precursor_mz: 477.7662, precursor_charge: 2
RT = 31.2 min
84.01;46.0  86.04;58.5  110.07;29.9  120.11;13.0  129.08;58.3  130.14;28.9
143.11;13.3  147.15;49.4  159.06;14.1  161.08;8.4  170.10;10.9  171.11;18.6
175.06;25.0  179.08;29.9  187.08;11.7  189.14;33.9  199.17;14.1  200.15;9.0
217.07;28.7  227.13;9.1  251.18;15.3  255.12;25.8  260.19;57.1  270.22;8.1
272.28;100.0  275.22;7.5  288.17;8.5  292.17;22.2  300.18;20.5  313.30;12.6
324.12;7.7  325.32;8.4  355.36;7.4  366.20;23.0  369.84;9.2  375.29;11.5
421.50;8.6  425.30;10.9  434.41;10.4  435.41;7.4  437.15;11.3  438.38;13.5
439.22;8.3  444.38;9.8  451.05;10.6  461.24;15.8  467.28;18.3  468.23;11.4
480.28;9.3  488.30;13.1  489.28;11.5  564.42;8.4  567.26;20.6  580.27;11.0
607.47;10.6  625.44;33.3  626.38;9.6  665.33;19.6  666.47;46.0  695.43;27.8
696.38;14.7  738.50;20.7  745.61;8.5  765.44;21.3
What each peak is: y1 +K (147.15) | y2 +L (260.19) | y3 +D (375.29) | y4 +I (488.30) | y5 +H (625.44) | y6 +L (738.50) | y6^2 (369.84) | y7^2 +E (434.41) | b2 +SE (217.07) | b4 +LH (467.28) | b5 +I (580.27) | b6 +D (695.43) | y1-18 (129.08) | b2-18 (199.17) | a2 (189.14) | imm. L/I (86.04) | imm. H (110.07) | y5 13C (626.38) | b6 13C (696.38)
Possible peptides:
1) SELHIDLK | 99%
Formula: C42H71N11O14 | Monoisotopic mass: 953.5182 Da | Precursor mass error: -0.4 ppm | Explained intensity: 40% | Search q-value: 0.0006 | Observed mass: 953.518 Da

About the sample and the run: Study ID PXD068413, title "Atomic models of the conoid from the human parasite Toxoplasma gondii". Species sampled: Toxoplasma gondii. Enzyme: trypsin. The instrument in this experiment was Orbitrap Eclipse. Expect fragment mass errors of up to 0.5 m/z.